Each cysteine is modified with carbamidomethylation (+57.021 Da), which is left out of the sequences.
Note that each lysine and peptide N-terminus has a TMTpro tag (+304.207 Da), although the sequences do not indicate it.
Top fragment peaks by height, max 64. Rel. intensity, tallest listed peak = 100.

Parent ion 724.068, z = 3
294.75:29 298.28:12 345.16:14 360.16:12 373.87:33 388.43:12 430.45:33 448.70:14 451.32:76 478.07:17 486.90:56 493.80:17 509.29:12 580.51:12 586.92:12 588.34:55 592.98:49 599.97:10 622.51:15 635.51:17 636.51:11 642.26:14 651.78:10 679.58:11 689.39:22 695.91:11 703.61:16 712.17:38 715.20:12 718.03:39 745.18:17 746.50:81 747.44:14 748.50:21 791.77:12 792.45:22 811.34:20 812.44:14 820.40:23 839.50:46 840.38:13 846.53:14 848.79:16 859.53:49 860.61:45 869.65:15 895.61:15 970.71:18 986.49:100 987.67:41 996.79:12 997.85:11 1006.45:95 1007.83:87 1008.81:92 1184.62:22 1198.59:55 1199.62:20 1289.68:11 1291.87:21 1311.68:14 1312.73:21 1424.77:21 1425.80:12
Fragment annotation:
* 986.49 = b6
* 746.50 = y4 or y10^2
* 451.32 = y1
* 486.90 = y6^2
* 1198.59 = b8
* 588.34 = y2
* 592.98 = y8^2
* 859.53 = y5
* 839.50 = b5
* 987.67 = b6 13C
* 718.03 = p-H2O^3
* 430.45 = y5^2
* 373.87 = y4^2
* 294.75 = y2^2
* 689.39 = y3
* 1184.62 = y8
* 1424.77 = b10
* 1199.62 = b8 13C
* 622.51 = b3
* 1311.68 = b9
* 840.38 = b5 13C
* 509.29 = b2
* 791.77 = b12^2
* 1425.80 = b10 13C
* 599.97 = b8^2
Putative IDs: {"GFLGCFPDIIGTHK": 0.99}
Elemental formula: C88[13C]14H158N20[15N]4O25S; Calculated monoisotopic mass: 2169.1902 Da; Cleavages seen: 10 of 13; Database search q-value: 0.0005; From protein: Sorting nexin-9 (SNX9, Q9Y5X1); Residues: 498-511

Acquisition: Derived from Homo sapiens. Experimental condition: strain: HEK293A; material: cells; extract: streptavidin pulldown of biotinylated proteins; multiplexed conditions: Galphaq(Q209L)-TurboID, Galphaq(wild type)-TurboID, TurboID-CaaX control. Proteolytic enzyme: trypsin. The mass spectrometer used was Orbitrap Fusion, with CID as the fragmentation method. Fragment m/z values are accurate only to about 0.5.